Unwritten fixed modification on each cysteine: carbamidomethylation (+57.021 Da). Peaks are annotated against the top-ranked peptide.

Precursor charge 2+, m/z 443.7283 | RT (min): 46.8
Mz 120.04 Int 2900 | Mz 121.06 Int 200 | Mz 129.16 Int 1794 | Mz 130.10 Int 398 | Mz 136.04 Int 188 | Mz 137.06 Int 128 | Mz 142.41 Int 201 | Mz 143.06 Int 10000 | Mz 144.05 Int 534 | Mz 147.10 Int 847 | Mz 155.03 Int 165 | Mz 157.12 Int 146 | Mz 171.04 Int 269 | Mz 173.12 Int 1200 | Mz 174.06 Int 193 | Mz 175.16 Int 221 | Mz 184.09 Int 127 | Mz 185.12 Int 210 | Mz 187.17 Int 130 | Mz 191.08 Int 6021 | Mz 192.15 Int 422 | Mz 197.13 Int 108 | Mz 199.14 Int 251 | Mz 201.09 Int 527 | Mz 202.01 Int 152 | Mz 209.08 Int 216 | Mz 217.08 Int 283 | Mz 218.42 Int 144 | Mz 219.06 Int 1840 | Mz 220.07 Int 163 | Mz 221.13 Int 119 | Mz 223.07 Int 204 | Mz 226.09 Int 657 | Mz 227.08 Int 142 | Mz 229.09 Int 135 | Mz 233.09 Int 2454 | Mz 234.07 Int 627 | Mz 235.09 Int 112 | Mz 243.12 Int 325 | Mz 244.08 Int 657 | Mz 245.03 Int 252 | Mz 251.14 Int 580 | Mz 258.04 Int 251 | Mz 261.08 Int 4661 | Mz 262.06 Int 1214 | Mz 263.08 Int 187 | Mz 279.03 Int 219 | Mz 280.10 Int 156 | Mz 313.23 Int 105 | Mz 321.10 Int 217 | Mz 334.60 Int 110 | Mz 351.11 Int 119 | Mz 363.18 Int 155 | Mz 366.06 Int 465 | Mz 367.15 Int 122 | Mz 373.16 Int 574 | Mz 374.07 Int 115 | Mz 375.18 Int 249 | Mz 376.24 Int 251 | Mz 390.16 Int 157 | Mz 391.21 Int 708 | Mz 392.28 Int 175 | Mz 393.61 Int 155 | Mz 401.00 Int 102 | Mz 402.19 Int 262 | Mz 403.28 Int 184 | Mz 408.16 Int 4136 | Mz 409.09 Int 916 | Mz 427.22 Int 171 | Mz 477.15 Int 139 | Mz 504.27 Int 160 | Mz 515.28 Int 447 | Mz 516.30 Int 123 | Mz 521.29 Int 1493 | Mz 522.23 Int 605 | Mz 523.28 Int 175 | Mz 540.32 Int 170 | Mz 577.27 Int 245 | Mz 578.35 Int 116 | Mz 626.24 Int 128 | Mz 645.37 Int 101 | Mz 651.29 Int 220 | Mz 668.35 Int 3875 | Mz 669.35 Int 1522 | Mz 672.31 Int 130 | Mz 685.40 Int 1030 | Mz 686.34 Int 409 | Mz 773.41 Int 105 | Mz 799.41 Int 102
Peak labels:
| m/z | ion |
|---|---|
| 147.10 | y1 +K |
| 261.08 | y2 +N |
| 408.16 | y3 +F |
| 521.29 | y4 +I |
| 668.35 | y5 +F |
| 219.06 | b2 +SM |
| 366.06 | b3 +F |
| 129.16 | y1-H2O |
| 243.12 | y2-H2O |
| 244.08 | y2-NH3 |
| 391.21 | y3-NH3 |
| 651.29 | y5-NH3 |
| 201.09 | b2-H2O |
| 191.08 | a2 |
| 120.04 | immonium F |
| 367.15 | b3 isotope |
| 392.28 | y3-NH3 isotope |
| 409.09 | y3 isotope |
| 522.23 | y4 isotope |
| 669.35 | y5 isotope |
Likeliest peptide: SMFIFNK [high, 99%]
Modifications: none; Formula: C42H63N9O10S; Precursor mass error: +0.2 ppm; Share of listed intensity explained: 53%; Bonds covered: 5 of 6; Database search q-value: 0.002; Cleavage: one end was not made by the enzyme; Order not shown by the fragments: S1-M2

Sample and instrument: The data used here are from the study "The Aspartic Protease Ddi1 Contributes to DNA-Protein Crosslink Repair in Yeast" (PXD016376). The biological source of the sample is Saccharomyces cerevisiae. Sample conditions: material: chromatin fraction. Digested with trypsin. The spectra come from Orbitrap Fusion, and fragmentation was by HCD. Fragment tolerance: 0.5 m/z.